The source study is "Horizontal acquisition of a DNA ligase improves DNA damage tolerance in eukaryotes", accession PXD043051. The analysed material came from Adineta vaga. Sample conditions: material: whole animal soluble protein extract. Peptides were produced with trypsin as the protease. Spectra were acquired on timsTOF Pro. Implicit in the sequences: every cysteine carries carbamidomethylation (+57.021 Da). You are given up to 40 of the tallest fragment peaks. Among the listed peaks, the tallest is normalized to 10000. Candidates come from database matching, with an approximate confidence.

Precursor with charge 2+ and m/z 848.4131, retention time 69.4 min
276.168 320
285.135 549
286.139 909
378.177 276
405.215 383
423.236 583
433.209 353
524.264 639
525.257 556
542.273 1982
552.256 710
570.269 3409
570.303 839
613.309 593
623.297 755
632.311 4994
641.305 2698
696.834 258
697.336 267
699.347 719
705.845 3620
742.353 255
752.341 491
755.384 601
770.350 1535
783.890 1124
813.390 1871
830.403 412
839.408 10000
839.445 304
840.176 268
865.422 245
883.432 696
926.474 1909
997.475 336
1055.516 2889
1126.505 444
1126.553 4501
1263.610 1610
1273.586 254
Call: EGVFHAELNEFFTR - 99%
PTMs: none; Chemical formula: C78H110N20O23; Monoisotopic mass: 1694.8053 Da; Share of listed intensity explained: 95%; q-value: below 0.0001; Observed mass: 1694.812 Da; Residues whose order the peaks leave open: T13-R14
Fragment ions: {"y(2)": 276.17, "y(3)": 423.24, "y(4)": 570.30, "y(5)": 699.35, "y(6)": 813.39, "y(7)": 926.47, "y(8)": 1055.52, "y(9)": 1126.55, "y(10)": 1263.61, "y(10)(2+)": 632.31, "y(11)(2+)": 705.85, "y(12)(2+)": 755.38, "y(13)(2+)": 783.89, "b(3)": 286.14, "b(4)": 433.21, "b(5)": 570.27, "b(6)": 641.31, "b(7)": 770.35, "b(8)": 883.43, "b(9)": 997.48, "b(11)": 1273.59, "y(11)-H2O(2+)": 696.83, "y(11)-NH3(2+)": 697.34, "b(5)-H2O": 552.26, "b(6)-H2O": 623.30, "b(7)-H2O": 752.34, "b(8)-H2O": 865.42, "a(4)": 405.22, "a(5)": 542.27, "a(6)": 613.31, "a(7)": 742.35, "precursor-H2O(2+)": 839.41, "int FH": 285.14}